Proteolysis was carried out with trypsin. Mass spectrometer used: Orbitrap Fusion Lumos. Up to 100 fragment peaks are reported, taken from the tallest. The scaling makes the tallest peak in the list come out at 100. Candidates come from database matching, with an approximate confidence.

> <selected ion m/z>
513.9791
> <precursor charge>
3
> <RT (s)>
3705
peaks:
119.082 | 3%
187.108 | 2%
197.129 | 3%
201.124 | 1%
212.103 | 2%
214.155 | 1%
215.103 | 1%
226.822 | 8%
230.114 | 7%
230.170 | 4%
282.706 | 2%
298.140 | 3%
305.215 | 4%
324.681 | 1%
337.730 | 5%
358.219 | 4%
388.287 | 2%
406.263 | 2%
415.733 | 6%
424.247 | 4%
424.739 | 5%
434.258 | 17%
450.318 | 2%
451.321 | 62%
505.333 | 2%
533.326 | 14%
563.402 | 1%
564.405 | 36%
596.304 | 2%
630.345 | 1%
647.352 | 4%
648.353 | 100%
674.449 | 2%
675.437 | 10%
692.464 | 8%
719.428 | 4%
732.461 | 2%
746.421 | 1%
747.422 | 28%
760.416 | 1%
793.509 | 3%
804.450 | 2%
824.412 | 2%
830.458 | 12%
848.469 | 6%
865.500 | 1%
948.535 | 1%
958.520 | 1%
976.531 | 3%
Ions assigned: 451.321: y1, 564.405: y2, 282.706: y2²⁺, 692.464: y3, 793.509: y4, 434.258: b1, 533.326: b2, 648.353: b3, 747.422: b4, 848.469: b5, 976.531: b6, 674.449: y3-H2O, 675.437: y3-NH3, 630.345: b3-H2O, 830.458: b5-H2O, 958.520: b6-H2O, 406.263: a1, 505.333: a2, 719.428: a4, 948.535: a6, 187.108: VD-CO internal, 201.124: VT internal, 212.103: TQ-H2O internal, 215.103: VD internal, 230.114: TQ internal, 305.215: cleaved tag
Peptide matches:
- [TMTpro]-EVDVTQLK[TMTpro] (near certain)
Formula: C56[13C]14H120N12[15N]4O21 | Monoisotopic mass: 1538.9165 Da | Explained intensity: 83% | Backbone bonds with an ion: 7 of 7 | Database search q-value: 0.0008